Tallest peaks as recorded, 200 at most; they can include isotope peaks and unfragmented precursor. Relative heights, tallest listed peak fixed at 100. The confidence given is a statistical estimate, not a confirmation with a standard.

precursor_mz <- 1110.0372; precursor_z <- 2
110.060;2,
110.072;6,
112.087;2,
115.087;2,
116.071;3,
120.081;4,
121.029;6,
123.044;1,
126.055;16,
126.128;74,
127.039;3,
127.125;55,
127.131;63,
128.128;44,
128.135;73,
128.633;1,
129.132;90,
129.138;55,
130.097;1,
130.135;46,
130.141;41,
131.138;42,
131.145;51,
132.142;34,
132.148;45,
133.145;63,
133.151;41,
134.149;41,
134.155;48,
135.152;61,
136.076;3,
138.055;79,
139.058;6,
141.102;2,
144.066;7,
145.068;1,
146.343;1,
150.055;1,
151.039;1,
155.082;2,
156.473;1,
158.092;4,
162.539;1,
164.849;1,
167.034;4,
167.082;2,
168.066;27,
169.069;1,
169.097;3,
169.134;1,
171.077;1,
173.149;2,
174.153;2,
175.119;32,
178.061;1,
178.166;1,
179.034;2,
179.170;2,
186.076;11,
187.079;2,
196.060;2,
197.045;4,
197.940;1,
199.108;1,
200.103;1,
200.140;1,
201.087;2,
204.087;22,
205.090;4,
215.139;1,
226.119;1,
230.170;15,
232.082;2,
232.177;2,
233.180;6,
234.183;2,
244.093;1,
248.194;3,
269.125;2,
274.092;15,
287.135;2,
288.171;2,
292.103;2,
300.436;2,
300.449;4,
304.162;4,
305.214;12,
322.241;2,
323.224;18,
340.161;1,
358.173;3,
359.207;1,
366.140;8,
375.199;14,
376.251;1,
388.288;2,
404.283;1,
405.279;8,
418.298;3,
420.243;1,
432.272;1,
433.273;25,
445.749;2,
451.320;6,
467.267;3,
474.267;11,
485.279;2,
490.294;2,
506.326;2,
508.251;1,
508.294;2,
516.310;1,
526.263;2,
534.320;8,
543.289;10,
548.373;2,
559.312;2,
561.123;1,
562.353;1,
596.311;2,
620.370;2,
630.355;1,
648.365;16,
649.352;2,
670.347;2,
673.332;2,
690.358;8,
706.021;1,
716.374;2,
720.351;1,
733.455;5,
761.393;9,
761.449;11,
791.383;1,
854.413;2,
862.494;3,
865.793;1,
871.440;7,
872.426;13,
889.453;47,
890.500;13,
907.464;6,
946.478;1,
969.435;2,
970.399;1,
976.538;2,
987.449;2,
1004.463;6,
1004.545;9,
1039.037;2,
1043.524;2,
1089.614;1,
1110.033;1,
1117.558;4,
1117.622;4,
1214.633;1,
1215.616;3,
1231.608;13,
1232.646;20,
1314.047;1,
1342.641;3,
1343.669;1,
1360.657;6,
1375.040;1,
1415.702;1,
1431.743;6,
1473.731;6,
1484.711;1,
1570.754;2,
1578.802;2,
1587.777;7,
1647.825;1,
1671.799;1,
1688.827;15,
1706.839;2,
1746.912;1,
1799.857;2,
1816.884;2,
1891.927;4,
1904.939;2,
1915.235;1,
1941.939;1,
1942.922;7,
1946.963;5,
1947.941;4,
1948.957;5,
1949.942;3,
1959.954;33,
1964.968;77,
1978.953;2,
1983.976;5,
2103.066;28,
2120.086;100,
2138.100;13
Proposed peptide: [+304.2071]-QTNLENLDQAFS[+79.9663]VAER
Estimated probability: 99%
Molecular formula: C85[13C]7H149N24[15N]2O35P
Calculated mass: 2218.0592 Da
Explained intensity: 63%
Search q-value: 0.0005
Source protein: Plectin (PLEC, Q15149)
Organism: Homo sapiens
Observed mass: 2218.060 Da
Residues whose order the peaks leave open: E5-L7, Q9-A10
Annotation: tag reporter = 129.132, tag reporter = 126.128, tag reporter = 128.135, tag reporter = 127.131, tag reporter = 133.145, tag reporter = 135.152, tag reporter = 127.125, tag reporter = 129.138, tag reporter = 131.145, tag reporter = 134.155, y8-H3PO4 = 889.453, tag reporter = 130.135, tag reporter = 132.148, tag reporter = 128.128, tag reporter = 131.138, tag reporter = 134.149, tag reporter = 130.141, tag reporter = 133.151, tag reporter = 132.142, y1 = 175.119, b1 = 433.273, b8 = 1232.646, b3 = 648.365, y15-H3PO4 = 1688.827, y3 = 375.199, y11-H3PO4 = 1231.608, whole tag = 305.214, b4 = 761.449, y4 = 474.267, y5-H3PO4 = 543.289, y7-H3PO4 = 761.393, y6-H3PO4 = 690.358, b2 = 534.320, a1 = 405.279, y14-H3PO4 = 1587.777, y13-H3PO4 = 1473.731, b10 = 1431.743, y12-H3PO4 = 1360.657, a4 = 733.455, y10-H3PO4 = 1117.558, y2 = 304.162, y1-NH3 = 158.092, b7 = 1117.622, Imm-F = 120.081, b8-NH3 = 1215.616, y3-NH3 = 358.173, a2 = 506.326, Imm-R-NH3 = 112.087, y2-NH3 = 287.135, a3 = 620.370, b11 = 1578.802, b13-H3PO4 = 1746.912, b12-H3PO4 = 1647.825, b9-NH3 = 1343.669, b3-H2O = 630.355, b2-H2O = 516.310, precursor++ = 1110.033, b8-H2O = 1214.633, y8-NH3 = 970.399

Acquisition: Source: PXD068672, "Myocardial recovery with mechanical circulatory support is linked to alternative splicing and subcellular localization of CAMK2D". The biological material was derived from Homo sapiens. Experimental condition: material: left ventricular myocardium. Peptides were produced with trypsin as the protease. The data come from Q Exactive HF-X. The software merged each recognised isotope cluster into one peak at charge 1.